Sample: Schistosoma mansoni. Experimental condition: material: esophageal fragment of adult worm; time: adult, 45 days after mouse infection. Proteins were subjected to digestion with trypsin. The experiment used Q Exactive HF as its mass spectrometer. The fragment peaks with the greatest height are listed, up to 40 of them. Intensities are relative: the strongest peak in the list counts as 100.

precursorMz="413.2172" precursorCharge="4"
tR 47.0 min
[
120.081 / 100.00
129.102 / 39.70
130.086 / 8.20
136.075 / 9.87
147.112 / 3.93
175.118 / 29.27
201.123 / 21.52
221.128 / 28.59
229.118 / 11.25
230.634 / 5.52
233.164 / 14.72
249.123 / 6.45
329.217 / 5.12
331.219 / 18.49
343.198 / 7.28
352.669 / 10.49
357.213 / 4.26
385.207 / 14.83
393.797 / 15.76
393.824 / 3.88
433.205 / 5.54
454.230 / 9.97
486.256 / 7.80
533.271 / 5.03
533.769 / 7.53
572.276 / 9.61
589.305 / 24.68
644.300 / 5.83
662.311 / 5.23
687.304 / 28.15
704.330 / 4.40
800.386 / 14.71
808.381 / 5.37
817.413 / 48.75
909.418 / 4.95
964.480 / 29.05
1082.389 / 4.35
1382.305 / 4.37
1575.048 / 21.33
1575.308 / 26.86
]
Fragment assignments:
m/z 120.081: imm F
m/z 175.118: y1
m/z 201.123: DL-CO internal
m/z 221.128: TF-CO internal
m/z 229.118: DL internal
m/z 230.634: y3²⁺
m/z 249.123: TF internal
m/z 331.219: y2
m/z 343.198: b3
m/z 352.669: y5²⁺
m/z 357.213: KDL internal
m/z 486.256: KDLE internal
m/z 533.271: y8²⁺
m/z 572.276: y4-NH3
m/z 589.305: y4
m/z 687.304: y5-NH3
m/z 704.330: y5
m/z 800.386: y6-NH3
m/z 817.413: y6
m/z 964.480: y7
Assignment: VKDLETFLDEERR
P(correct): 98%
Chemical formula: C71H116N20O25 | Monoisotopic mass: 1648.8420 Da | Mass error: -1.4 ppm | Matched intensity: 66% | Backbone bonds with an ion: 9 of 12 | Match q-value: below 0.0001 | Precursor neutral mass: 1648.840 Da